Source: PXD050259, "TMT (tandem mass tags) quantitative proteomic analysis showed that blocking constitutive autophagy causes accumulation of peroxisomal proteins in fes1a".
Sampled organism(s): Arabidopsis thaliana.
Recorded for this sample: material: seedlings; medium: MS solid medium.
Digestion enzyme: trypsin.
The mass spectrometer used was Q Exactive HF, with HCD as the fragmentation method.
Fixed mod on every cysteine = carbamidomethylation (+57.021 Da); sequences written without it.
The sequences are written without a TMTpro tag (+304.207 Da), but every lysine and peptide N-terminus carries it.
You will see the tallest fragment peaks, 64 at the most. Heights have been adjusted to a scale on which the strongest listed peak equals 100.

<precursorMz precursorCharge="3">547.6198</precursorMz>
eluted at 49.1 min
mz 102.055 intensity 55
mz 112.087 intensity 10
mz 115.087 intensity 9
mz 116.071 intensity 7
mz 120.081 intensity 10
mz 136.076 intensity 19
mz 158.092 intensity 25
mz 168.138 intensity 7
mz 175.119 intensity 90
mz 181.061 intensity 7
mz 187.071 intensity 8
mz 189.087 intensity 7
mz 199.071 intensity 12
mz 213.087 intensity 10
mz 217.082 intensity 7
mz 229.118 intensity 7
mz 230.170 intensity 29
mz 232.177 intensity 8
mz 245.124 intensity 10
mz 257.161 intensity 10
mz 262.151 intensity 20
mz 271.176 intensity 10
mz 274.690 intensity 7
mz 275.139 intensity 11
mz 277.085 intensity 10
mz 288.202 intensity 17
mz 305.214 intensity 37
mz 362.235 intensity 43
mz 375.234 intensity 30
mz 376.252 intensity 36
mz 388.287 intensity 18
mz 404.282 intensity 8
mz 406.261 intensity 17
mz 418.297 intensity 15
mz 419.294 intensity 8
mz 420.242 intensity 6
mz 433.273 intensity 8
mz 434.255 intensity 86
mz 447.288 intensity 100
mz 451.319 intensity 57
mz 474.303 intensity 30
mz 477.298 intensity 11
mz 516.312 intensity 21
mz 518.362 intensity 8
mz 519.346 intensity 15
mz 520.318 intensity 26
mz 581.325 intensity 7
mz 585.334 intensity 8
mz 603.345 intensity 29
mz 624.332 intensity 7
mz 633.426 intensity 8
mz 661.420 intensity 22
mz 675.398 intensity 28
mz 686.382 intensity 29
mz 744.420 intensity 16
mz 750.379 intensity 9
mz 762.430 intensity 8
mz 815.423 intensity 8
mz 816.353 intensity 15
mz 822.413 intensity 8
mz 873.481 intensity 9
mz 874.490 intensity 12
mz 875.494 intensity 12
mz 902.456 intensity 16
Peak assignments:
y1 175.119
y2 262.151
y3 375.234
y4 474.303
y5 603.345
y6 750.379
b1 376.252
b2 447.288
b4 675.398
b5 762.430
y1-NH3 158.092
y2-NH3 245.124
y5-H2O 585.334
y6-CH4SO 686.382
y7-CH4SO 815.423
y8-CH4SO 902.456
b5-H2O 744.420
a2 419.294
a3 518.362
E immonium 102.055
R-NH3 immonium 112.087
intact tag 305.214
Best match: AAVESEM(ox)EVLSR (0.99)
Modifications: oxidation on M7; Elemental formula: C62[13C]7H118N16[15N]2O25S; Precursor mass error: -2.2 ppm; Residues whose order the peaks leave open: V3-E4